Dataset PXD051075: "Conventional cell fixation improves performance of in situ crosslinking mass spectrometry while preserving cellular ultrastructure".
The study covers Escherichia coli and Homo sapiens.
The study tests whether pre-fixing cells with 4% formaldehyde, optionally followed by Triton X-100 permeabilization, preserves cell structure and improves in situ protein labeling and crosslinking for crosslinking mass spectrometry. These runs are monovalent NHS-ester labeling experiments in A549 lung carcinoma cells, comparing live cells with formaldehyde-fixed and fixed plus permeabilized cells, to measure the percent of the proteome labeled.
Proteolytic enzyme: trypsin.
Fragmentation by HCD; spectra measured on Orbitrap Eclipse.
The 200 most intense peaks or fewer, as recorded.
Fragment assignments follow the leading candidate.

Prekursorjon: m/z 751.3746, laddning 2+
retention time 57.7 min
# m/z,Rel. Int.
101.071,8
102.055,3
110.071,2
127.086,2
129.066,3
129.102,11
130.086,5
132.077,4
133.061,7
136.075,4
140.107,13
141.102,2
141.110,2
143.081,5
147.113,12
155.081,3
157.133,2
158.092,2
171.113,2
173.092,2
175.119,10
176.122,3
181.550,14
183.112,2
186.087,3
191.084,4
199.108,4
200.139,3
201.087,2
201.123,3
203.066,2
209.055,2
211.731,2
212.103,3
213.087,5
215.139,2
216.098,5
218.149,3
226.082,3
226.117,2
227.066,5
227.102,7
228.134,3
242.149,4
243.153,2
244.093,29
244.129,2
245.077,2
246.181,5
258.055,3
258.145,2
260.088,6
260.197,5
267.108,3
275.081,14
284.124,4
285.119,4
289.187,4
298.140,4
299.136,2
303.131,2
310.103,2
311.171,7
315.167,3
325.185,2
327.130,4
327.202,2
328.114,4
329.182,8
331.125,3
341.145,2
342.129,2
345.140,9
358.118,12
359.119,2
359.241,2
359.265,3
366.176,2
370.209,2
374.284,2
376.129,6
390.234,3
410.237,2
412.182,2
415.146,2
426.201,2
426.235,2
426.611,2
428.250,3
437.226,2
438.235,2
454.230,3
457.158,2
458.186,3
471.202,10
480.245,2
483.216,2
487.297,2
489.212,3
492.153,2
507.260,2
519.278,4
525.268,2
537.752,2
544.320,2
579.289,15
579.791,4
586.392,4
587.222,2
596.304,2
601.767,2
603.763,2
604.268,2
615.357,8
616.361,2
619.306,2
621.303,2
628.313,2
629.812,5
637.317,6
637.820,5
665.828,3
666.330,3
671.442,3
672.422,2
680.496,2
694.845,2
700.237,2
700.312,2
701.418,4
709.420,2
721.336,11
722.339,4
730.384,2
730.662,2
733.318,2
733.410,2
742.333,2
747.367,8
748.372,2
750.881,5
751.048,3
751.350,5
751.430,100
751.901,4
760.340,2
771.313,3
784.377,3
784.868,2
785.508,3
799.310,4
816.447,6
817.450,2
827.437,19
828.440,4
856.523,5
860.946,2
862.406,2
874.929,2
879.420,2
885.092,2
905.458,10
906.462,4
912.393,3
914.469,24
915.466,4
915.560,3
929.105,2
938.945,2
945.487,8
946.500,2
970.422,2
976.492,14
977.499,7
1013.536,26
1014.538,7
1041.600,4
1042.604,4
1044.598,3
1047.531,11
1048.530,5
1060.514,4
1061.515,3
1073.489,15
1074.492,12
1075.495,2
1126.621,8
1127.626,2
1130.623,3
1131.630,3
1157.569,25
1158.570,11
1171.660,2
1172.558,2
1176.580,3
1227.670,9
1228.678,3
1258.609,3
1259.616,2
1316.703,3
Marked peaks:
internal-DAG	244.093
y(10)	1013.536
y(9)	914.469
y(8)	827.437
b(2)	275.081
b(3)-H2O	358.118
y(1)	175.119
b(4)-H2O	471.202
y(12)	1227.670
y(11)	1126.621
y(6)	615.357
y(10) iso1	1014.538
b(3)	376.129
y(8) iso1	828.440
internal-PDA	284.124
y(9) iso1	915.466
b(4)	489.212
y(12) iso1	1228.678
internal-AGG	186.087
b(2)-NH3	258.055
y(1) iso1	176.122
y(2)	359.241
internal-PDAG	341.145
y(11) iso1	1127.626
y(1)-NH3	158.092
y(5)	544.320
y(4)	487.297
y(6) iso1	616.361
internal-GGAK[Propionyl]	370.209
b(3)-H2O iso1	359.119
y(7)	730.384
Putative peptide: NC[Carbamidomethyl]TIVSPDAGGAK[Propionyl]R, highly likely, 90%
Modifications: carbamidomethylation on C2 and propionylation on K13
Formula: C61H104N20O22S
Calculated monoisotopic mass: 1500.7355 Da
Share of listed intensity explained: 23%
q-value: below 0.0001
Protein match: Ribose-phosphate pyrophosphokinase 1 (PRPS1, P60891)
Location: 164-177
Species: Homo sapiens
Precursor neutral mass: 1500.735 Da
Residues whose order the peaks leave open: N1-C2, G11-A12